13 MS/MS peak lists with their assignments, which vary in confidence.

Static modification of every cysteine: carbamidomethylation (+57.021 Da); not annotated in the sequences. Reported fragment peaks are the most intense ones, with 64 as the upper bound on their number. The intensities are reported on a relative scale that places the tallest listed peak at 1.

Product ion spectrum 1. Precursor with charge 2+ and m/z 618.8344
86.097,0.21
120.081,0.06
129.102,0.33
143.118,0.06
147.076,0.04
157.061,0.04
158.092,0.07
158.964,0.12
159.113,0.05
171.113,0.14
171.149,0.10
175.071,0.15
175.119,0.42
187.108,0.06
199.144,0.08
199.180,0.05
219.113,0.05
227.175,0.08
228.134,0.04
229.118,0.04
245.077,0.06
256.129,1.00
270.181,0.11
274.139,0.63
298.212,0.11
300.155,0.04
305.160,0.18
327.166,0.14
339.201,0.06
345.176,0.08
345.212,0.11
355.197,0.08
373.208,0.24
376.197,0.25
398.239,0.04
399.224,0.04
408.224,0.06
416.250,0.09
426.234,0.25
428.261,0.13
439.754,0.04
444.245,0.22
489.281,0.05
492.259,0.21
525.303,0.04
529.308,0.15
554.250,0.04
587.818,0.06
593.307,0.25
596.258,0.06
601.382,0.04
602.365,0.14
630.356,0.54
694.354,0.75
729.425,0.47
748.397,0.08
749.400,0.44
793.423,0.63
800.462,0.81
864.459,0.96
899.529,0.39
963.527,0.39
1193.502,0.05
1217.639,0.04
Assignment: SSVVAVTTGLM[+15.9949]R (very high)
Intensity explained: 77%; Taxon: Candidatus Nitrosocaldus
Identified fragments: 256.129 (b3-H2O), 864.459 (y8), 800.462 (y8-CH4SO), 694.354 (y6), 274.139 (b3), 793.423 (y7), 630.356 (y6-CH4SO), 729.425 (y7-CH4SO), 175.119 (y1), 899.529 (y9-CH4SO), 963.527 (y9), 426.234 (b5-H2O), 593.307 (y5), 373.208 (b4), 444.245 (b5), 86.097 (Imm-L/I), 492.259 (y4), 175.071 (b2), 529.308 (y5-CH4SO), 171.113 (internal VA), 428.261 (y4-CH4SO), 345.212 (a4), 270.181 (internal VVA), 171.149 (internal VV-CO), 416.250 (a5), 199.144 (internal VV), 355.197 (b4-H2O), 158.092 (y1-NH3), 187.108 (internal SV), 143.118 (internal VA-CO), 159.113 (internal SV-CO), 157.061 (b2-H2O), 525.303 (b6-H2O), 147.076 (a2)

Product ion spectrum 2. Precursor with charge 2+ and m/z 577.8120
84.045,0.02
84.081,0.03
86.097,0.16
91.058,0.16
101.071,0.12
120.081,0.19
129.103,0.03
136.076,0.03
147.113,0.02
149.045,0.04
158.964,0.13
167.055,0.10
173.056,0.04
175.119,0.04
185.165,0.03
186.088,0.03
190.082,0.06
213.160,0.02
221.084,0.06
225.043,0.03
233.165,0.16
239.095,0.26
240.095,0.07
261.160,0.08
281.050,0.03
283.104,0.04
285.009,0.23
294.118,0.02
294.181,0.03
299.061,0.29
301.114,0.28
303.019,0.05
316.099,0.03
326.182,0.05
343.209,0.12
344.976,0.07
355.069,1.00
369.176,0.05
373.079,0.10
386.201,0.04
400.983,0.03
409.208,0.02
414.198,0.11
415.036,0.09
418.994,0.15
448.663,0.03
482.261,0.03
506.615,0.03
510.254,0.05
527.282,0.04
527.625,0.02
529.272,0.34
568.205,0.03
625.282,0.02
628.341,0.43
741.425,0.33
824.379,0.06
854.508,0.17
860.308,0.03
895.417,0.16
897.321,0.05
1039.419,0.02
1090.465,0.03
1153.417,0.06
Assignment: DGQLLVGEPAR (very high)
Intensity explained: 36%; Taxon: Candidatus Nitrosocaldus
Identified fragments: 628.341 (y6), 529.272 (y5), 741.425 (y7), 301.114 (b3), 854.508 (y8), 86.097 (Imm-L/I), 101.071 (Imm-Q), 343.209 (y3), 414.198 (b4), 326.182 (y3-NH3), 510.254 (b5-NH3), 175.119 (y1), 173.056 (b2), 283.104 (b3-H2O), 527.282 (b5), 386.201 (a4), 84.045 (Imm-E-H2O)

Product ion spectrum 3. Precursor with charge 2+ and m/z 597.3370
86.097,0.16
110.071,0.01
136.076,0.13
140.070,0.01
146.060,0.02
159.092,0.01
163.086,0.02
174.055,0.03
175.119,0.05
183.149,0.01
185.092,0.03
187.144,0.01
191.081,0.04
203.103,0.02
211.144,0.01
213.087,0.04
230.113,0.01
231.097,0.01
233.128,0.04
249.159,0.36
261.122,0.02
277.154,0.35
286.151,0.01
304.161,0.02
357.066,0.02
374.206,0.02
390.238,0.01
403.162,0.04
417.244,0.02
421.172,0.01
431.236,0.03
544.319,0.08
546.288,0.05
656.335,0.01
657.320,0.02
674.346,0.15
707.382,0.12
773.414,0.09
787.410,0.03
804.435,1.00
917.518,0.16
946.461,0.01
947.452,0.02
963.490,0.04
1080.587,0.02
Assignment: LYLPYLQQR (very high)
Intensity explained: 78%; Taxon: Candidatus Nitrosocaldus
Identified fragments: 804.435 (y6), 249.159 (a2), 277.154 (b2), 917.518 (y7), 86.097 (Imm-L/I), 136.076 (Imm-Y), 707.382 (y5), 544.319 (y4), 175.119 (y1), 233.128 (internal PY-CO), 431.236 (y3), 787.410 (y6-NH3), 261.122 (internal PY), 1080.587 (y8), 374.206 (internal YLP), 211.144 (internal LP), 183.149 (internal LP-CO), 390.238 (b3), 286.151 (y2-NH3)

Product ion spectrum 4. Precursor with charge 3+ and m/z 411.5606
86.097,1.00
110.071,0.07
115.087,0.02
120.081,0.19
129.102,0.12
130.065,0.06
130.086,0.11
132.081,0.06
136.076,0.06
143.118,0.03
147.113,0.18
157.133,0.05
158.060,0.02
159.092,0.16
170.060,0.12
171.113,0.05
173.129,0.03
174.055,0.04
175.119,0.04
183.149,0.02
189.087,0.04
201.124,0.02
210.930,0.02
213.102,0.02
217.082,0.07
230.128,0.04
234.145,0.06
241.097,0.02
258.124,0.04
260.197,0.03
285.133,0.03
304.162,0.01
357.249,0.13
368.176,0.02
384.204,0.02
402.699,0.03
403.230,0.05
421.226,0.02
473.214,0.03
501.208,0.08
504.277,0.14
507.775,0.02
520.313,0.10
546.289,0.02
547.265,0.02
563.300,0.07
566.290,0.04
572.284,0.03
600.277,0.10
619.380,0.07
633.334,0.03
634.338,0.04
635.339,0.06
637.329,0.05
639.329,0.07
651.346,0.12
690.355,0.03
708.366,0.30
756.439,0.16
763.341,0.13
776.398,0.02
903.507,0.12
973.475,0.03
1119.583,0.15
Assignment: ISEFHVYPLK (very high)
Intensity explained: 55%; Taxon: Candidatus Nitrosocaldus
Identified fragments: 86.097 (Imm-L/I), 120.081 (Imm-F), 147.113 (y1), 756.439 (y6), 1119.583 (y9), 357.249 (y3), 903.507 (y7), 129.102 (y1-H2O), 130.086 (y1-NH3), 520.313 (y4), 501.208 (internal SEFH), 217.082 (internal SE), 619.380 (y5), 110.071 (Imm-H), 136.076 (Imm-Y), 189.087 (internal SE-CO), 173.129 (a2), 285.133 (internal FH), 260.197 (y2), 973.475 (b8), 201.124 (b2), 384.204 (internal FHV), 507.775 (y8-H2O^2+), 547.265 (internal FHVY)

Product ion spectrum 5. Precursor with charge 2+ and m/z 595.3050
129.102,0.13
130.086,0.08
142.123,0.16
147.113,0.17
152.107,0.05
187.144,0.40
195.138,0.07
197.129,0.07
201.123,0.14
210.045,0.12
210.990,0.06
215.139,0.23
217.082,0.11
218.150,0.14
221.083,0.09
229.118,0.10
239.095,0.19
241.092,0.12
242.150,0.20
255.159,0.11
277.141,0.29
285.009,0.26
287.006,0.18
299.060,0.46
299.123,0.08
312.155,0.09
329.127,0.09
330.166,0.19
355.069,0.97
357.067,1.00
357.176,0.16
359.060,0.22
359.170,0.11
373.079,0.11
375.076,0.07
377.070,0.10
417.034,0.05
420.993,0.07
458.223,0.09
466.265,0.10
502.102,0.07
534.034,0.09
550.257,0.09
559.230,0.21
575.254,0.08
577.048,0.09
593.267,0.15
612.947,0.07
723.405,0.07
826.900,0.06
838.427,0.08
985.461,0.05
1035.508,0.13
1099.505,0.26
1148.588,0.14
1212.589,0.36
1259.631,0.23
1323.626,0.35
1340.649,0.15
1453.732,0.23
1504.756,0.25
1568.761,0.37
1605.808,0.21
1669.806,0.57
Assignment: GALLYGPPGCGK (low)
Identified fragments: 242.150 (b3), 147.113 (y1), 129.102 (y1-H2O), 130.086 (y1-NH3)

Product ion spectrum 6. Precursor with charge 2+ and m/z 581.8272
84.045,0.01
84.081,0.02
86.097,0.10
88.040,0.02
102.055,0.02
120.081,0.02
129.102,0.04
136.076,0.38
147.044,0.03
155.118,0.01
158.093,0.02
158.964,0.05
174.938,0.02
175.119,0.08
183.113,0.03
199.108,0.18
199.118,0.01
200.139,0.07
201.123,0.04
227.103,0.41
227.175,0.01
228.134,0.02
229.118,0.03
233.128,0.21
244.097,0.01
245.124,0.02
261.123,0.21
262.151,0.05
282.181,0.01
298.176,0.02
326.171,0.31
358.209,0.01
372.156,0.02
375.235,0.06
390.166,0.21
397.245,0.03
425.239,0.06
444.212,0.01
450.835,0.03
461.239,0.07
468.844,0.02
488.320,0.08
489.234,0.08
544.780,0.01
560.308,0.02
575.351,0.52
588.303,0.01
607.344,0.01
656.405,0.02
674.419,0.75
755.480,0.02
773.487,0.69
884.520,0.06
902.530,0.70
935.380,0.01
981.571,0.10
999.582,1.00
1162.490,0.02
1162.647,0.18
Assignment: YPEVVSLLSR (very high)
Intensity explained: 93%; Taxon: Candidatus Nitrosocaldus
Identified fragments: 999.582 (y9), 674.419 (y6), 902.530 (y8), 773.487 (y7), 575.351 (y5), 227.103 (internal PE), 136.076 (Imm-Y), 326.171 (internal PEV), 233.128 (a2), 261.123 (b2), 390.166 (b3), 1162.647 (p), 199.108 (internal PE-CO), 86.097 (Imm-L/I), 981.571 (y9-H2O), 489.234 (b4), 488.320 (y4), 175.119 (y1), 461.239 (a4), 375.235 (y3), 425.239 (internal PEVV), 884.520 (y8-H2O), 262.151 (y2), 201.123 (internal SL), 229.118 (internal EV), 183.113 (internal SL-H2O), 102.055 (Imm-E), 560.308 (a5), 245.124 (y2-NH3), 372.156 (b3-H2O), 656.405 (y6-H2O), 158.093 (y1-NH3), 755.480 (y7-H2O), 227.175 (internal LL), 358.209 (y3-NH3), 588.303 (b5), 84.045 (Imm-E-H2O)

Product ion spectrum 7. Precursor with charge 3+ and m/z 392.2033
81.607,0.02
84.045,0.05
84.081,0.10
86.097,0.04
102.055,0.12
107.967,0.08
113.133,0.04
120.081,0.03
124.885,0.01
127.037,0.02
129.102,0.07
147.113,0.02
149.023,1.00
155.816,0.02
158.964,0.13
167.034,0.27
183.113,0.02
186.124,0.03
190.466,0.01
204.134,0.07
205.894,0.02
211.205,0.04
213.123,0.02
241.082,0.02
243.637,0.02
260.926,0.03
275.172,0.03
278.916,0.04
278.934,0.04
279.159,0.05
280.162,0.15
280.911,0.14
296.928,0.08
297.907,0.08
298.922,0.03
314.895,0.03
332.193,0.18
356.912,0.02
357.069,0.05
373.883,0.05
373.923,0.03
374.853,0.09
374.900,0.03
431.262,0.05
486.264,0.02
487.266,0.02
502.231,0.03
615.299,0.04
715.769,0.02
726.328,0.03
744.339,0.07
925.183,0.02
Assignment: KVEEEEVGAGK (high)
Intensity explained: 23%; Taxon: Candidatus Nitrosocaldus
Identified fragments: 332.193 (y4), 102.055 (Imm-E), 84.081 (Imm-K-NH3), 744.339 (b6), 129.102 (y1-H2O), 204.134 (y2), 431.262 (y5), 84.045 (Imm-E-H2O), 615.299 (b5), 186.124 (y2-H2O), 726.328 (b6-H2O), 275.172 (y3), 147.113 (y1)

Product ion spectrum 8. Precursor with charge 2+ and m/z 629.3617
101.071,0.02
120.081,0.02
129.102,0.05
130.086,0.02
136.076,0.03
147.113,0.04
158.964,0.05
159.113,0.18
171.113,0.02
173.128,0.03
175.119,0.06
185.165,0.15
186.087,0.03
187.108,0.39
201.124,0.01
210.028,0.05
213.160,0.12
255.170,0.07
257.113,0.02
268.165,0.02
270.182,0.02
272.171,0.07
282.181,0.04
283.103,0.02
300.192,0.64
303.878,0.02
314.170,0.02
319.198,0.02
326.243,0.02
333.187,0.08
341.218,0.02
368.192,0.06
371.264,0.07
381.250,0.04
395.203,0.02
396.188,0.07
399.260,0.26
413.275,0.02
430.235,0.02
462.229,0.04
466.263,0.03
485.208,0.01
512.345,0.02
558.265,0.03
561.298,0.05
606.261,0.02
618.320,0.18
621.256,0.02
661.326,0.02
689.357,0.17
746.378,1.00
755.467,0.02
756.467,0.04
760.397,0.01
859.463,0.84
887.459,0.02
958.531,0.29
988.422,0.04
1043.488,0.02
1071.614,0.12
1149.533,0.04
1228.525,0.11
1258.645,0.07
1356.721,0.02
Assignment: SVLVIGAGVEGTR (very high)
Intensity explained: 79%; Taxon: Candidatus Nitrosocaldus
Identified fragments: 746.378 (y8), 859.463 (y9), 300.192 (b3), 187.108 (b2), 958.531 (y10), 399.260 (b4), 618.320 (y6), 159.113 (a2), 689.357 (y7), 185.165 (internal VL-CO), 1071.614 (y11), 213.160 (internal VL), 333.187 (y3), 371.264 (a4), 175.119 (y1), 561.298 (y5), 462.229 (y4), 381.250 (b4-H2O), 282.181 (b3-H2O), 186.087 (internal GAG), 430.235 (y9^2+), 341.218 (internal VIGA), 171.113 (internal IG), 512.345 (b5), 326.243 (internal LVI), 270.182 (internal VIG)

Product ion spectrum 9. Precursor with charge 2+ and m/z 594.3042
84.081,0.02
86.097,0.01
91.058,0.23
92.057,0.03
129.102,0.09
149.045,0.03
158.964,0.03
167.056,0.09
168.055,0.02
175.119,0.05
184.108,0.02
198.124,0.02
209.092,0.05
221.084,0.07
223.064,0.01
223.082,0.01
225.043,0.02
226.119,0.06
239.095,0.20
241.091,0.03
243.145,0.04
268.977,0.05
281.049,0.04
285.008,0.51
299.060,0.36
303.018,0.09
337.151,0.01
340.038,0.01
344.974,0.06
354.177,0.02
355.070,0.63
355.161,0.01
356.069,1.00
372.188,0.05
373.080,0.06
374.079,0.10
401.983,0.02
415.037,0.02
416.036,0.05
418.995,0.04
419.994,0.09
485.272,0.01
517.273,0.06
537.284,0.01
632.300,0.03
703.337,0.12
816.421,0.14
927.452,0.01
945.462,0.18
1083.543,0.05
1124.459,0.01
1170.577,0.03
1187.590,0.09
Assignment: NKEIADLNDR (very high)
Intensity explained: 18%; Taxon: Candidatus Nitrosocaldus
Identified fragments: 945.462 (y8), 816.421 (y7), 703.337 (y6), 1187.590 (p), 226.119 (b2-NH3), 517.273 (y4), 175.119 (y1), 372.188 (b3), 243.145 (b2), 632.300 (y5), 84.081 (Imm-K-NH3), 354.177 (b3-H2O), 537.284 (y9^2+), 485.272 (b4), 355.161 (b3-NH3), 927.452 (y8-H2O), 86.097 (Imm-L/I)

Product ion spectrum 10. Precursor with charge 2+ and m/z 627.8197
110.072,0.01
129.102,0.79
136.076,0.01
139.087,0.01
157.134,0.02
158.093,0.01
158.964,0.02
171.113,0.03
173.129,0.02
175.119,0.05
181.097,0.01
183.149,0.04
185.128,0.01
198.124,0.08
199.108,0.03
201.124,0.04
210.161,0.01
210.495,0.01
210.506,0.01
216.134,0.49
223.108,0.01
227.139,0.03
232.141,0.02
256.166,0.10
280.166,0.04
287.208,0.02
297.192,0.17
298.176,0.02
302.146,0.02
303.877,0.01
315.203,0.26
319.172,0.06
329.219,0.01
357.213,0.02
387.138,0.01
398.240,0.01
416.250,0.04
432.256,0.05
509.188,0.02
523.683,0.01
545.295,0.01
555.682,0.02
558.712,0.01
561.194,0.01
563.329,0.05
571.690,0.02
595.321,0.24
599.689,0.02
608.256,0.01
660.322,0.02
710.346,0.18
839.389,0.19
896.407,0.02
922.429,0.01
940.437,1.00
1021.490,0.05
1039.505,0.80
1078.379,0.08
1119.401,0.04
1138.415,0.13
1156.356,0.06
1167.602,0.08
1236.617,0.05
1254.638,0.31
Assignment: SKVTEDYISGR (very high)
Intensity explained: 71%; Taxon: Candidatus Nitrosocaldus
Identified fragments: 940.437 (y8), 1039.505 (y9), 216.134 (b2), 1254.638 (p), 315.203 (b3), 595.321 (y5), 839.389 (y7), 710.346 (y6), 297.192 (b3-H2O), 1167.602 (y10), 198.124 (b2-H2O), 319.172 (y3), 175.119 (y1), 1021.490 (y9-H2O), 432.256 (y4), 416.250 (b4), 201.124 (internal VT), 199.108 (b2-NH3), 298.176 (b3-NH3), 287.208 (a3), 173.129 (internal VT-CO), 302.146 (y3-NH3), 232.141 (y2), 509.188 (internal TEDY), 660.322 (b6), 329.219 (internal KVT), 922.429 (y8-H2O), 158.093 (y1-NH3), 545.295 (b5), 398.240 (b4-H2O), 136.076 (Imm-Y)

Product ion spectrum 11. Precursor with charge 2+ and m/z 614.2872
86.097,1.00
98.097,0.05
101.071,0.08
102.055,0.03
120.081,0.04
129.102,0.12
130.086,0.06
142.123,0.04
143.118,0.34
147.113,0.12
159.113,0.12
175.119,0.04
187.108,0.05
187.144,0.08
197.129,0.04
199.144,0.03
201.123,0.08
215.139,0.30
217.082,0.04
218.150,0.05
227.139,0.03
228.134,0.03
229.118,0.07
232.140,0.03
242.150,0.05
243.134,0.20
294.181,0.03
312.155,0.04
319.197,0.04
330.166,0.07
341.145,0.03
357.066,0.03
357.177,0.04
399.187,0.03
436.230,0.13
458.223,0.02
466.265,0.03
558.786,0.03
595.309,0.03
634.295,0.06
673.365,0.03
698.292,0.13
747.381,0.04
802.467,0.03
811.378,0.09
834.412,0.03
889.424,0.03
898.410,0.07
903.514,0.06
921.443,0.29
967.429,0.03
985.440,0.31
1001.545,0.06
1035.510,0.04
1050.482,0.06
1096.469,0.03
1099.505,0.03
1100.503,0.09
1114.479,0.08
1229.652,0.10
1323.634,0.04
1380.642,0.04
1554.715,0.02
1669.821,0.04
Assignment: IESSLM[+15.9949]DGFGR (very high)
Intensity explained: 59%; Taxon: Candidatus Nitrosocaldus
Identified fragments: 86.097 (Imm-L/I), 985.440 (y9), 215.139 (a2), 921.443 (y9-CH4SO), 243.134 (b2), 436.230 (y4), 698.292 (y6), 811.378 (y7), 201.123 (internal SL), 1114.479 (y10), 898.410 (y8), 330.166 (b3), 634.295 (y6-CH4SO), 1050.482 (y10-CH4SO), 217.082 (internal ES), 120.081 (Imm-F), 312.155 (b3-H2O), 175.119 (y1), 747.381 (y7-CH4SO), 102.055 (Imm-E), 834.412 (y8-CH4SO), 232.140 (y2), 967.429 (y9-H2O), 1096.469 (y10-H2O), 399.187 (b4-H2O)

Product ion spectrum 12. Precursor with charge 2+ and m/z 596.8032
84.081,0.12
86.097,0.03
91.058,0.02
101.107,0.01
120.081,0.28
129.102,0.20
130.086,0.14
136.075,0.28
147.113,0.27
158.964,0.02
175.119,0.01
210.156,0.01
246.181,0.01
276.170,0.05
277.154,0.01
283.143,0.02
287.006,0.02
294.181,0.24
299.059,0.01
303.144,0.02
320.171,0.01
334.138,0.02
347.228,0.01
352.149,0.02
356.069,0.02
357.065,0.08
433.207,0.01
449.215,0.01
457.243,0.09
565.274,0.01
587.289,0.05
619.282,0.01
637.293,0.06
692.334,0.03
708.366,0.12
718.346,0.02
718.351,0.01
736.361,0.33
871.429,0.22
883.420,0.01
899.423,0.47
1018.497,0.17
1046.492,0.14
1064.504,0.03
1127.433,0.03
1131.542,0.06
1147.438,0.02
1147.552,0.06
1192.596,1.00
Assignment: YRESTVYFK (very high)
Intensity explained: 87%; Taxon: Candidatus Nitrosocaldus
Identified fragments: 1192.596 (p), 899.423 (b7), 736.361 (b6), 136.075 (Imm-Y), 120.081 (Imm-F), 147.113 (y1), 294.181 (y2), 871.429 (a7), 129.102 (y1-H2O), 1018.497 (a8), 130.086 (y1-NH3), 1046.492 (b8), 708.366 (a6), 84.081 (Imm-K-NH3), 457.243 (y3), 637.293 (b5), 276.170 (y2-H2O), 303.144 (b2-NH3), 619.282 (b5-H2O), 320.171 (b2), 718.351 (b6-H2O), 101.107 (Imm-K), 449.215 (b3), 277.154 (y2-NH3)

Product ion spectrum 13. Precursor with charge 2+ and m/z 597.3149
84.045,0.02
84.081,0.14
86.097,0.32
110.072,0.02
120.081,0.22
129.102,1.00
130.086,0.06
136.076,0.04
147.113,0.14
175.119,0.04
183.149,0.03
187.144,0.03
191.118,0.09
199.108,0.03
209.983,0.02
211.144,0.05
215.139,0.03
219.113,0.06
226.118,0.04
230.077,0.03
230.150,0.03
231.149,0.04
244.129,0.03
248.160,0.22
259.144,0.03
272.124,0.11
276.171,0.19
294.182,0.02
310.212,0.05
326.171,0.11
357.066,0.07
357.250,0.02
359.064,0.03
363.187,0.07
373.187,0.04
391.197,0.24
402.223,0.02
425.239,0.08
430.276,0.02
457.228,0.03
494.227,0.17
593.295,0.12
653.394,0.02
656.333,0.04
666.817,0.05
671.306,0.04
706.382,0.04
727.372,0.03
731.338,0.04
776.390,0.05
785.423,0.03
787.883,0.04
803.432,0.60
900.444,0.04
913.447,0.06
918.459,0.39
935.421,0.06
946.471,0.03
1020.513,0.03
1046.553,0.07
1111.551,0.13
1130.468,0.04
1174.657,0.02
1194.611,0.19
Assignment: FKDPLVMDTK (very high)
Intensity explained: 74%; Taxon: Candidatus Nitrosocaldus
Identified fragments: 129.102 (y1-H2O), 803.432 (y7), 918.459 (y8), 86.097 (Imm-L/I), 391.197 (b3), 248.160 (y2), 120.081 (Imm-F), 276.171 (b2), 494.227 (y4), 84.081 (Imm-K-NH3), 147.113 (y1), 593.295 (y5), 326.171 (internal DPL), 425.239 (internal DPLV), 363.187 (y3), 1046.553 (y9), 130.086 (y1-NH3), 211.144 (internal PL), 310.212 (internal PLV), 900.444 (y8-H2O), 373.187 (b3-H2O), 706.382 (y6), 259.144 (b2-NH3), 785.423 (y7-H2O), 244.129 (internal KD), 946.471 (b8), 230.150 (y2-H2O), 183.149 (internal PL-CO), 402.223 (y7^2+)

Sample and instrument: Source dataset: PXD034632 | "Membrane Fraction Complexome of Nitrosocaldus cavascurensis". The material is from Candidatus Nitrosocaldus cavascurensis. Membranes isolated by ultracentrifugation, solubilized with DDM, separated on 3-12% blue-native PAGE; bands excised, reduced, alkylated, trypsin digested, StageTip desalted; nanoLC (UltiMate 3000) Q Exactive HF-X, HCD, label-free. Digestion protease: trypsin. These are deconvoluted peaks, so an ion of higher charge, the precursor included, can appear at its 1+ m/z.